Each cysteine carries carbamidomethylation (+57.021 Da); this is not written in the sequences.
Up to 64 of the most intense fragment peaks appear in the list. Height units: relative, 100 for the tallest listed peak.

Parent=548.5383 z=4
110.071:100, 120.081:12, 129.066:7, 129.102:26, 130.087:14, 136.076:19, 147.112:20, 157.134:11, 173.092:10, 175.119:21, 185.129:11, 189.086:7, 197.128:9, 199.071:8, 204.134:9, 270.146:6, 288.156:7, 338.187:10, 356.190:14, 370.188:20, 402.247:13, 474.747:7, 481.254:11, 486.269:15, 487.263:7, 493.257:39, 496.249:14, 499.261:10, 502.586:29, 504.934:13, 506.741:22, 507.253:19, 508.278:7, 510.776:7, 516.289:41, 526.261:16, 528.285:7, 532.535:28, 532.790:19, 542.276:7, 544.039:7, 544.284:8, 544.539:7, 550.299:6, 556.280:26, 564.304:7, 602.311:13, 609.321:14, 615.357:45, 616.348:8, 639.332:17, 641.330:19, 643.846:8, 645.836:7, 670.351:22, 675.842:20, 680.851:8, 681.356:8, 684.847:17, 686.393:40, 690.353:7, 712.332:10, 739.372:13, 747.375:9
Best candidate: RINM[Oxidation]AHLCVIGSHAVNGVAR
Conf.: 99%
Other possibilities: none
Mods: oxidation on M4
Calculated mass: 2190.1262 Da
Precursor mass error: -1.0 ppm
Explained intensity: 50%
Bond coverage: 12 of 19
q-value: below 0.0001
Order not shown by the fragments: R1-A5, I10-G11, G17-A19
Assignments:
110.071:100 "Imm-H", 120.081:12 "unassigned", 129.066:7 "unassigned", 129.102:26 "unassigned", 130.087:14 "unassigned", 136.076:19 "unassigned", 147.112:20 "unassigned", 157.134:11 "unassigned", 173.092:10 "unassigned", 175.119:21 "y1", 185.129:11 "unassigned", 189.086:7 "unassigned", 197.128:9 "unassigned", 199.071:8 "unassigned", 204.134:9 "unassigned", 270.146:6 "unassigned", 288.156:7 "unassigned", 338.187:10 "unassigned", 356.190:14 "unassigned", 370.188:20 "b6(2+)", 402.247:13 "y4", 474.747:7 "unassigned", 481.254:11 "unassigned", 486.269:15 "unassigned", 487.263:7 "unassigned", 493.257:39 "unassigned", 496.249:14 "unassigned", 499.261:10 "y5-17", 502.586:29 "b13(3+)", 504.934:13 "unassigned", 506.741:22 "b8(2+)", 507.253:19 "unassigned", 508.278:7 "unassigned", 510.776:7 "unassigned", 516.289:41 "y5", 526.261:16 "b14(3+)", 528.285:7 "unassigned", 532.535:28 "unassigned", 532.790:19 "unassigned", 542.276:7 "unassigned", 544.039:7 "parent-18(4+)", 544.284:8 "parent-17(4+)", 544.539:7 "parent-17(4+) 13C", 550.299:6 "unassigned", 556.280:26 "b9(2+)", 564.304:7 "unassigned", 602.311:13 "b5", 609.321:14 "unassigned", 615.357:45 "y6", 616.348:8 "unassigned", 639.332:17 "unassigned", 641.330:19 "b11(2+)", 643.846:8 "unassigned", 645.836:7 "unassigned", 670.351:22 "y13(2+)", 675.842:20 "b12-18(2+)", 680.851:8 "unassigned", 681.356:8 "unassigned", 684.847:17 "b12(2+)", 686.393:40 "y7", 690.353:7 "unassigned", 712.332:10 "unassigned", 739.372:13 "b6", 747.375:9 "unassigned"

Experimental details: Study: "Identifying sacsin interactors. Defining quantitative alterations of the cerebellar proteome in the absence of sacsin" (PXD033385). Species in the dataset: Homo sapiens and Mus musculus. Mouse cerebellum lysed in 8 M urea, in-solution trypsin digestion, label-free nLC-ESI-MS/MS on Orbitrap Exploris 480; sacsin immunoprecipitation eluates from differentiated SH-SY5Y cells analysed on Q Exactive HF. Enzyme: trypsin. Fragmented by HCD.